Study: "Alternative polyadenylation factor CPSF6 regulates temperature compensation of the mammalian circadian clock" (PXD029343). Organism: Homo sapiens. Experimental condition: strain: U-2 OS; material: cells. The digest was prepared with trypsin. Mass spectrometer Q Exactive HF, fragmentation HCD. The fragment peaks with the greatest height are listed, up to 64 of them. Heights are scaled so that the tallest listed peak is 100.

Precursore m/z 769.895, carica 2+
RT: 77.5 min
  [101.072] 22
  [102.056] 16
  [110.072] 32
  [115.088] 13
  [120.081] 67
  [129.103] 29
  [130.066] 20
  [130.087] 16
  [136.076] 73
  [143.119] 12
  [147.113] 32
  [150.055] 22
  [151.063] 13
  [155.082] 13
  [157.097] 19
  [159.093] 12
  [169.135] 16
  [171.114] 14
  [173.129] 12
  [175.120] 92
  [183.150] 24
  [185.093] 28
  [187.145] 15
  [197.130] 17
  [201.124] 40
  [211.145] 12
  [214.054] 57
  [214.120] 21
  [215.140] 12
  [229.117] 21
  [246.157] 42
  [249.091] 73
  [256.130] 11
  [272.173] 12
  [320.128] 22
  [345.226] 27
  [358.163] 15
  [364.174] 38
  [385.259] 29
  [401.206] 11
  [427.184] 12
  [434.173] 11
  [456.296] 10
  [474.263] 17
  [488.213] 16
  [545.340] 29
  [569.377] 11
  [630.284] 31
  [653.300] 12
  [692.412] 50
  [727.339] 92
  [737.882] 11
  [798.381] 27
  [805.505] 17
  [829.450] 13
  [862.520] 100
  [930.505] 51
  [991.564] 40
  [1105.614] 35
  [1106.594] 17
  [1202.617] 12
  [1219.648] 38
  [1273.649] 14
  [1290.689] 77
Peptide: TM(ox)ANNEGLFSLVAR (confident)
Molecular formula: C65H107N19O22S; Share of listed intensity explained: 48%; Bond coverage: 11 of 13; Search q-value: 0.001; Protein: Nicotinamide N-methyltransferase (NNMT, P40261); Location: 245-258; Organism: Homo sapiens; Peptide ends: one end was not made by the enzyme; Residues the ladder does not order: T1-M2, S10-L11
Annotated peaks: 175.12 (y1) | 246.16 (y2) | 345.23 (y3) | 545.34 (y5) | 692.41 (y6) | 805.51 (y7) | 862.52 (y8) | 991.56 (y9) | 1105.61 (y10) | 1219.65 (y11) | 1290.69 (y12) | 249.09 (b2) | 320.13 (b3) | 434.17 (b4) | 1202.62 (y11-NH3) | 1273.65 (y12-NH3) | 185.09 (b2-CH4SO) | 256.13 (b3-CH4SO) | 143.12 (int(GL-CO)) | 171.11 (int(GL)) | 173.13 (int(SL-CO)) | 201.12 (int(SL)) | 102.06 (imm. E) | 120.08 (imm. F)